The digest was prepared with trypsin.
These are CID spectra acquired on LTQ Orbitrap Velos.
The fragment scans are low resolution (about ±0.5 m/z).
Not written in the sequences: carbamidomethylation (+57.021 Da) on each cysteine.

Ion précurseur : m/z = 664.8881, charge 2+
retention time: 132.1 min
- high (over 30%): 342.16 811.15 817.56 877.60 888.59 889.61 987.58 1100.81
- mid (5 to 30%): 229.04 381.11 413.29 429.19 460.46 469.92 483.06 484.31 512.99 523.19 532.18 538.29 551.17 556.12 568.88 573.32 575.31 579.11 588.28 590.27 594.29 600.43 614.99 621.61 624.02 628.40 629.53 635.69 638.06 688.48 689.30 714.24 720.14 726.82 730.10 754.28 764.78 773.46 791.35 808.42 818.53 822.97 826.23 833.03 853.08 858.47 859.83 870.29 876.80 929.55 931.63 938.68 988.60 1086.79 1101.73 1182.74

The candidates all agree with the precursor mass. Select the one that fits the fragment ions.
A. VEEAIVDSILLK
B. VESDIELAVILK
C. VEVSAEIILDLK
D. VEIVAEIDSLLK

Option D, VEIVAEIDSLLK. Ion matches (b and y): 8 for A, 5 for B, 6 for C and 13 for D.

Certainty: confident
Interpreted peaks:
  229.04 b2
  342.16 b3
  413.29 a4
  460.46 y4
  484.31 a5
  575.31 y5
  688.48 y6
  754.28 b7
  817.56 y7
  818.53 y7 iso1
  888.59 y8
  889.61 y8 iso1
  987.58 y9
  988.60 y9 iso1
  1100.81 y10
  1101.73 y10 iso1
  1182.74 b11